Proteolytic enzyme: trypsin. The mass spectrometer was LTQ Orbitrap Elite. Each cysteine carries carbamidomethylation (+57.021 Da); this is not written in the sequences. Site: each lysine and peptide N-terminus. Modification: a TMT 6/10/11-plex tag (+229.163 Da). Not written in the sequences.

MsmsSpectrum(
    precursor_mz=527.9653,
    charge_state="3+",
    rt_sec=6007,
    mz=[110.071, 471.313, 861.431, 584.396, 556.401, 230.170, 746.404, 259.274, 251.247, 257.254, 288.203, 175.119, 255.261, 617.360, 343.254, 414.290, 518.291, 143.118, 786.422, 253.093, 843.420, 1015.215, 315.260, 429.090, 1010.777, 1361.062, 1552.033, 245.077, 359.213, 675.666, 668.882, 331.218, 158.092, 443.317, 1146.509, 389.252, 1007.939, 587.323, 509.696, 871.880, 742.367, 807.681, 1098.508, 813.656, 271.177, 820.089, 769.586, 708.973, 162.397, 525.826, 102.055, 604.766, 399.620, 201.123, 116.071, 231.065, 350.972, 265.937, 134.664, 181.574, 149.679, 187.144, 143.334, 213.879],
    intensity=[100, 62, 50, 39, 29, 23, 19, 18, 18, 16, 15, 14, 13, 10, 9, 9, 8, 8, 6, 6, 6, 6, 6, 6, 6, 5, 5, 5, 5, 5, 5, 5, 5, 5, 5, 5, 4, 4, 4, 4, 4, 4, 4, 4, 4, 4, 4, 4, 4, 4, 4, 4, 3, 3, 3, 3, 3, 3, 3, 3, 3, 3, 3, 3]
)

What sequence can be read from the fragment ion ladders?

A precursor at m/z 527.9653 with charge 3+ means a neutral mass of 1580.874 Da.

y ions in order from the C-terminus, measured from water plus a proton (19.018):
y1 175.119: +156.101 = R
y2 288.203: +113.084 = L/I
y3 389.252: +101.049 = T
y4 518.291: +129.039 = E
y5 617.360: +99.069 = V
y6 746.404: +129.044 = E
y7 861.431: +115.027 = D
Delta mass, final y ion to intact peptide (MH+): 720.45 = an unread stretch

b fragments, read from the N-terminus, starting with one proton (1.007):
b1 343.254: +342.247 = L/I with the terminal +229.16
b2 414.290: +71.036 = A
b3 471.313: +57.023 = G
b4 584.396: +113.083 = L/I

Given the precursor mass, the b ion at 584.396 and the y ion at 861.431 break bonds that are 137.06 apart: H

matched_peptide = IAGLHDEVETIR; calculated_mass = 1580.873 Da. These steps cannot tell L from I.

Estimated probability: 99%
Peak annotations: 175.119 (y1) | 288.203 (y2) | 389.252 (y3) | 518.291 (y4) | 617.360 (y5) | 746.404 (y6) | 861.431 (y7) | 343.254 (b1) | 414.290 (b2) | 471.313 (b3) | 584.396 (b4) | 158.092 (y1-NH3) | 271.177 (y2-NH3) | 843.420 (y7-H2O) | 315.260 (a1) | 443.317 (a3) | 556.401 (a4) | 245.077 (int(DE)) | 253.093 (int(HD)) | 102.055 (imm(E)) | 110.071 (imm(H)) | 230.170 (whole tag)